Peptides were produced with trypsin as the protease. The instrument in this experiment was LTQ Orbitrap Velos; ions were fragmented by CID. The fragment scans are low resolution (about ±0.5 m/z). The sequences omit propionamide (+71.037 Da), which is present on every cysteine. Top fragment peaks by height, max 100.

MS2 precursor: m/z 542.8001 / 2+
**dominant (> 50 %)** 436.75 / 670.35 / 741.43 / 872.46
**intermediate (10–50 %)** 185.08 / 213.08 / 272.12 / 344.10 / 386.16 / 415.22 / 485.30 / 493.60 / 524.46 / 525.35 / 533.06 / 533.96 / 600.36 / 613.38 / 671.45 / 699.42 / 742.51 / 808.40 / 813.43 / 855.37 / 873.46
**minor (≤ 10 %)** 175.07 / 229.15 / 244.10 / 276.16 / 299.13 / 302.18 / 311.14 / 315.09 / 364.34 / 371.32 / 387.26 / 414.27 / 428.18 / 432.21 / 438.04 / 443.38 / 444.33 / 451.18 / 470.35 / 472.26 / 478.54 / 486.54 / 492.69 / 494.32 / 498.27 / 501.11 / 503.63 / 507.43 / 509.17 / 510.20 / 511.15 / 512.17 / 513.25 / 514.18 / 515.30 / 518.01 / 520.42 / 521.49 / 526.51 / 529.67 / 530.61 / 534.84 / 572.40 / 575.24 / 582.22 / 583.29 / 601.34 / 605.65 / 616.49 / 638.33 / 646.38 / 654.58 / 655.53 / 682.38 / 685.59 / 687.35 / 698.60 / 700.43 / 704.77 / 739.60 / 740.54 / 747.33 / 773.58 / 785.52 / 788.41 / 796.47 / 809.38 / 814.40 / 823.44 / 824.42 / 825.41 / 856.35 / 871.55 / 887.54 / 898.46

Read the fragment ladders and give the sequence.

With a charge of 2+, the precursor at m/z 542.8001 amounts to 1083.586 Da as a neutral molecule.

y ladder (C-terminus first), start = water + proton (19.018):
y1 175.07: +156.05 = R
y2 272.12: +97.05 = P
y3 386.16: +114.04 = N
y4 485.30: +99.14 = V
y5 613.38: +128.08 = K/Q
y6 670.35: +56.97 = G
y7 741.43: +71.08 = A
y8 872.46: +131.03 = M
From the final y ion to the whole peptide (MH+): 212.13 = a mass that would fit D + P, or L/I + V

Reading the b ions from the N-terminus, with a proton (1.007) as the start:
b2 213.08: +212.07 = a mass that would fit D + P, or L/I + V
b3 344.10: +131.02 = M
b4 415.22: +71.12 = A
b5 472.26: +57.04 = G
b6 600.36: +128.10 = K/Q
b7 699.42: +99.06 = V
b8 813.43: +114.01 = N
Taking water and the last b ion from MH+ leaves 253.15 = a mass that would fit P + R

These steps get as far as [gap 212.07]MAG(K/Q)VNPR, leaving the gaps open.

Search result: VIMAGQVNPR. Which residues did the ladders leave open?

- VI: calculated 212.152, observed 212.07
Total: 1083.586 Da calculated, 1083.586 Da from the precursor.

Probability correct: 0.99
Matched peaks:
436.75  y8^2
872.46  y8
670.35  y6
741.43  y7
386.16  y3
533.96  precursor-18^2
699.42  b7
813.43  b8
485.30  y4
272.12  y2
415.22  b4
213.08  b2
873.46  y8+i
344.10  b3
600.36  b6
613.38  y5
185.08  a2
493.60  y9^2
855.37  y8-17
671.45  y6+i
742.51  y7+i
472.26  b5
682.38  b7-17
856.35  y8-17+i
583.29  b6-17
814.40  b8+i
700.43  b7+i
601.34  b6+i
175.07  y1